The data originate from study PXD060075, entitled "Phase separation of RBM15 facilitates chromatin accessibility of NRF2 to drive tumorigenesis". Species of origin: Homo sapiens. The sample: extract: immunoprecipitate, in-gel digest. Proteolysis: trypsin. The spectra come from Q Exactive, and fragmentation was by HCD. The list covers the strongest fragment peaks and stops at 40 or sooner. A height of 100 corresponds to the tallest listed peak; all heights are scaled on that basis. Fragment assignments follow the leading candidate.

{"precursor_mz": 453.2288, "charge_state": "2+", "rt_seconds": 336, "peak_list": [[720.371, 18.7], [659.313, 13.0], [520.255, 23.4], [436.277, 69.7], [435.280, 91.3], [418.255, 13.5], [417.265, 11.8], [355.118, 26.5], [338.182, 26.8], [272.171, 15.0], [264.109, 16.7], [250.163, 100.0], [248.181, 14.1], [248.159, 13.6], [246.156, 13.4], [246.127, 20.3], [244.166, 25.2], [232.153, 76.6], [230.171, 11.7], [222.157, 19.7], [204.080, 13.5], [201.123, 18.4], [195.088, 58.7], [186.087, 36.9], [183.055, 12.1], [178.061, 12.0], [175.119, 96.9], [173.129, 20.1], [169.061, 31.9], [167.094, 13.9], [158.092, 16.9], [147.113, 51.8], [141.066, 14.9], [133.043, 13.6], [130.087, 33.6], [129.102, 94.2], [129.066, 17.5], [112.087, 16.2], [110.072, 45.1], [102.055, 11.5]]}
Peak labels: 129.102 is y1-H2O, 147.113 is y1, 186.087 is b2, 130.087 is y1-NH3, 169.061 is b2-NH3, 520.255 is y4, 720.371 is y6, 158.092 is a2, 133.043 is imm(C(cam))
Possible sequences: {"GQTVC[+57.0215]NVK": "probable"}
Molecular formula: C36H64N12O13S | Calculated mass: 904.4437 Da | Matched intensity: 26% | Species: Homo sapiens | Residues whose order the peaks leave open: G1-Q2, T3-V4, C5-V7